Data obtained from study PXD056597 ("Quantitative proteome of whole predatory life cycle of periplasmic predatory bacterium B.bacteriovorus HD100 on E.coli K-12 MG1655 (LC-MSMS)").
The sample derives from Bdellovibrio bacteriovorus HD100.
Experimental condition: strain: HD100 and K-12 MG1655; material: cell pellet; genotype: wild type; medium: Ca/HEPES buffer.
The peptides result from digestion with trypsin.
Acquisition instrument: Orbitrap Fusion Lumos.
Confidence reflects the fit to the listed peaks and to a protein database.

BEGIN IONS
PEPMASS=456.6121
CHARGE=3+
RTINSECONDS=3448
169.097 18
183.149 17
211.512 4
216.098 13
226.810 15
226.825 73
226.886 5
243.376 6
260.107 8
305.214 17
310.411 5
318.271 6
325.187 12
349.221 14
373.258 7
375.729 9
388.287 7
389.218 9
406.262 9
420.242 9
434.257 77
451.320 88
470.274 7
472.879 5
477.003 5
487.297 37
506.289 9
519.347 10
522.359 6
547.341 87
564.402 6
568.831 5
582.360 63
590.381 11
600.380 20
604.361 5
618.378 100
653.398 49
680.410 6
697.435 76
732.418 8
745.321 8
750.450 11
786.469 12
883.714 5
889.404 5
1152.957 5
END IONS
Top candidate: [+304.2071]-ELAPAMK[+304.2071], very strong
PTMs: a TMTpro tag on the N-terminus and a TMTpro tag on K7
Formula: C49[13C]14H108N10[15N]4O16S
Mass error: +0.4 ppm
Share of listed intensity explained: 57%
Cleavages seen: 6 of 6
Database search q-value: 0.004
Protein match: Uncharacterized protein (Bd0885, Q6MPG9)
Position in protein: 28-34
Measured neutral mass: 1366.814 Da
Stretches of unproven order: none
Peak labels: 618.378 b3 | 451.320 y1 | 547.341 b2 | 434.257 b1 | 582.360 y2 | 653.398 y3 | 169.097 AP internal | 305.214 tag ion | 786.469 b5 | 590.381 a3 | 750.450 y4 | 519.347 a2 | 375.729 y4^2 | 406.262 a1